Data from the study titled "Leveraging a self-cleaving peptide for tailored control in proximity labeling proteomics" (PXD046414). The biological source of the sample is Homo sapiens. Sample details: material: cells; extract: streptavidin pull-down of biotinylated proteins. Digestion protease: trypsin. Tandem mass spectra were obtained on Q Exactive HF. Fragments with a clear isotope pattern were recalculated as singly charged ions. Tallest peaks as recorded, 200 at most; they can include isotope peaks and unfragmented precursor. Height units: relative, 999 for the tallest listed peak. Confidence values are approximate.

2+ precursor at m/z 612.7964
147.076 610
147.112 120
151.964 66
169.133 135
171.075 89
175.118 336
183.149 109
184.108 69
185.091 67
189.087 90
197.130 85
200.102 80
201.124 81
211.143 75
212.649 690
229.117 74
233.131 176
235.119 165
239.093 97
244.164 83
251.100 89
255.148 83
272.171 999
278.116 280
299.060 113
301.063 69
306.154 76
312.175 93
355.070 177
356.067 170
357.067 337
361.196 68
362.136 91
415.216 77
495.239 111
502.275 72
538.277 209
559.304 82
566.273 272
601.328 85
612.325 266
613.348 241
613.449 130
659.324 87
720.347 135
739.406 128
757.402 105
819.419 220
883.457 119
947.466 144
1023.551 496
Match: M(ox)LPHAPGVQMQ, near certain, 98%
Mods: oxidation on M1
Error: -0.7 ppm
Bonds covered: 6 of 10
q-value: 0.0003
Observed mass: 1223.578 Da
Specificity: one end was not made by the enzyme
Order not fixed by the main ion series: M1-H4, P6-G7
Identified fragments: [(147.076, "y_1"), (197.130, "b_2-CH4SO"), (233.131, "a_2"), (278.116, "y_2"), (306.154, "internal PHA"), (495.239, "b_4"), (502.275, "b_5-CH4SO"), (538.277, "a_5"), (566.273, "b_5"), (659.324, "y_6"), (720.347, "b_7"), (819.419, "b_8"), (947.466, "b_9")]